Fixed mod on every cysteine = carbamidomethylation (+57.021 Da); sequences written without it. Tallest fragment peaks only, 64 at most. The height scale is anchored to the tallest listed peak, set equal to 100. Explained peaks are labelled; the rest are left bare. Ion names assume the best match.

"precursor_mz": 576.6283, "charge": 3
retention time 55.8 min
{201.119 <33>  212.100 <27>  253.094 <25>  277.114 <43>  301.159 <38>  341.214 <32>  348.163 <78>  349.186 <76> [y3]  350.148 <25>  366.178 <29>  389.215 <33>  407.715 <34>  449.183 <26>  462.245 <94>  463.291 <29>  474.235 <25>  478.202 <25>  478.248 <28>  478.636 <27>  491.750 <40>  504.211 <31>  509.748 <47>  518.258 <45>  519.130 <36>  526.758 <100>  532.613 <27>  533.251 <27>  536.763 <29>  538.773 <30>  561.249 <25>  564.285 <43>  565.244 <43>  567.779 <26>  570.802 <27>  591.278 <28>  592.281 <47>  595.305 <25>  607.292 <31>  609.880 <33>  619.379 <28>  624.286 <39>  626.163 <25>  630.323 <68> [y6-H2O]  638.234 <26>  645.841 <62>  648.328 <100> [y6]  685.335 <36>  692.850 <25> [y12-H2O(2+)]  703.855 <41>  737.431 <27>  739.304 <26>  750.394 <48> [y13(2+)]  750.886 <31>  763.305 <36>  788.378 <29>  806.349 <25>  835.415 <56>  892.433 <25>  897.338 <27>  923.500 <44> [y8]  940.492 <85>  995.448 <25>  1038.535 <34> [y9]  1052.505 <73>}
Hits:
  DLPNHLDKFEAVMAK (confidence 90%)
Formula: C77H122N20O23S; Calculated monoisotopic mass: 1726.8712 Da; Mass error: -4.7 ppm; Matched intensity: 16%; Cleavages seen: 5 of 14; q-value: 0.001; Precursor neutral mass: 1726.863 Da; Order taken from the database: D1-L2, P3-L6, K8-F9, E10-V12, M13-K15

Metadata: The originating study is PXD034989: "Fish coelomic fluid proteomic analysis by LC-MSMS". Proteolytic enzyme: trypsin. Note that the instrument was timsTOF Pro.